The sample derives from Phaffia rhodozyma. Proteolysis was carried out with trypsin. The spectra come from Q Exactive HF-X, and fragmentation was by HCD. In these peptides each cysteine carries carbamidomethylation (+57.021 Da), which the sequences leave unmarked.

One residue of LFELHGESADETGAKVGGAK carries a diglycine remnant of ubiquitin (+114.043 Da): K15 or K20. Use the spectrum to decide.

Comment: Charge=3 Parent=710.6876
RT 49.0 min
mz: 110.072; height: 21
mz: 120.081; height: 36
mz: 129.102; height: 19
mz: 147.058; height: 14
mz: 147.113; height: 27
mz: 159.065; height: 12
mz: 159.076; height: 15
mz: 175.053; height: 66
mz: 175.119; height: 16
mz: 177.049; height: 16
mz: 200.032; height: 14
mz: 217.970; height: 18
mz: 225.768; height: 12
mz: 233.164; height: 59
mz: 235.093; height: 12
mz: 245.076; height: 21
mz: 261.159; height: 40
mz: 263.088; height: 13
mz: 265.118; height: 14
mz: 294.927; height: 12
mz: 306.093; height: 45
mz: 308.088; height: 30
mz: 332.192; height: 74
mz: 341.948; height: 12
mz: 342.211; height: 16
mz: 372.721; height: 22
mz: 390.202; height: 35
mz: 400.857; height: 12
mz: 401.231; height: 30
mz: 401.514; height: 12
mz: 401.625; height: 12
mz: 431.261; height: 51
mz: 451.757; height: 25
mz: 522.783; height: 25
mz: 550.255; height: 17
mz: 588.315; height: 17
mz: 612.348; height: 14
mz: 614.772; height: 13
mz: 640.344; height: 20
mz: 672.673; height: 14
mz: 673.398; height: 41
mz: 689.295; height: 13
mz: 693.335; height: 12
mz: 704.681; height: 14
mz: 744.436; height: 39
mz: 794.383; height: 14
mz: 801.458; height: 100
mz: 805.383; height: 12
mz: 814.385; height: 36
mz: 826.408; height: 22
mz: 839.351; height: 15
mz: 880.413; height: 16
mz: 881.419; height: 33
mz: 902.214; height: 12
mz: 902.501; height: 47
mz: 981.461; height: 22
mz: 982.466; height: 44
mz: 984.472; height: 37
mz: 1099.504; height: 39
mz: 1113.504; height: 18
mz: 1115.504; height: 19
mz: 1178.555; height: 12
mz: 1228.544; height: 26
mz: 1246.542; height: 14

site: K15 | peptide: LFELHGESADETGAK(gg)VGGAK. Placement on K15 fits y1 at 147.113 and y5 at 431.261; placement on K20 does not.

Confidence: 99%
Assignments: 147.113 = y1 | 332.192 = y4 | 431.261 = y5 | 673.398 = y6 | 744.436 = y7 | 372.721 = y7^2 | 801.458 = y8 | 401.231 = y8^2 | 902.501 = y9 | 451.757 = y9^2 | 814.385 = y16^2 | 261.159 = b2 | 390.202 = b3 | 640.344 = b5 | 826.408 = b7 | 984.472 = b9 | 1099.504 = b10 | 550.255 = b10^2 | 1228.544 = b11 | 614.772 = b11^2 | 129.102 = y1-H2O | 805.383 = y16-H2O^2 | 233.164 = a2 | 612.348 = a5 | 704.681 = parent-H2O^3 | 159.076 = internal SA | 245.076 = internal DE | 342.211 = internal K(gg)V | 110.072 = imm(H) | 120.081 = imm(F)